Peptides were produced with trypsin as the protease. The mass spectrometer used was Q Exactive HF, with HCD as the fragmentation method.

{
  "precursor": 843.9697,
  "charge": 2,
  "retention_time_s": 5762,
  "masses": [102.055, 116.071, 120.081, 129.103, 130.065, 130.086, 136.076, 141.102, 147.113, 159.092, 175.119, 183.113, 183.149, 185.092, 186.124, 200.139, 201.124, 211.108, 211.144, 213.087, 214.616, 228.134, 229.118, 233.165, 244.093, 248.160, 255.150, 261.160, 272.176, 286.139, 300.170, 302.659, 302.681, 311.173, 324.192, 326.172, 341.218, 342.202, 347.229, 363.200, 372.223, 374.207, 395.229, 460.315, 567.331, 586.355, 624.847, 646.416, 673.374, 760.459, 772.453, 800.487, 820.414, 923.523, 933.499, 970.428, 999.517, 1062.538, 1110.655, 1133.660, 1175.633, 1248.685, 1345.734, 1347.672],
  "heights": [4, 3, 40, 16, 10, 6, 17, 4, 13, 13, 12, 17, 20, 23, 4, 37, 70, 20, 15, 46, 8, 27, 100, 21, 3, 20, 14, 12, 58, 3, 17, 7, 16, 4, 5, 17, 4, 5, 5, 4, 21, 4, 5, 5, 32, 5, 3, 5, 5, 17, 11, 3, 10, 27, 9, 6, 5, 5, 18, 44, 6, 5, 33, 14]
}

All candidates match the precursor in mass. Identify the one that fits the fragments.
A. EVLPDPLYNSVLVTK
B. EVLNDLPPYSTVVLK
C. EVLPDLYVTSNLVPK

Candidate A. Matched b and y ions per candidate: 15 for A, 6 for B and 9 for C.

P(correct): 99%
Fragment ions:
102.06 a1
129.10 y1-18
130.09 y1-17
136.08 Y immonium
147.11 y1
183.15 int. LP-28
185.09 int. PD-28
201.12 a2
211.11 b2-18
211.14 int. LP
213.09 int. PD
229.12 b2
248.16 y2
324.19 b3-18
326.17 int. LPD
342.20 b3
347.23 y3
372.22 y7-17^2+
374.21 int. PLY
460.32 y4
567.33 y10^2+
624.85 y11^2+
646.42 y6
673.37 y12^2+
760.46 y7
923.52 y8
1133.66 y10
1248.69 y11
1345.73 y12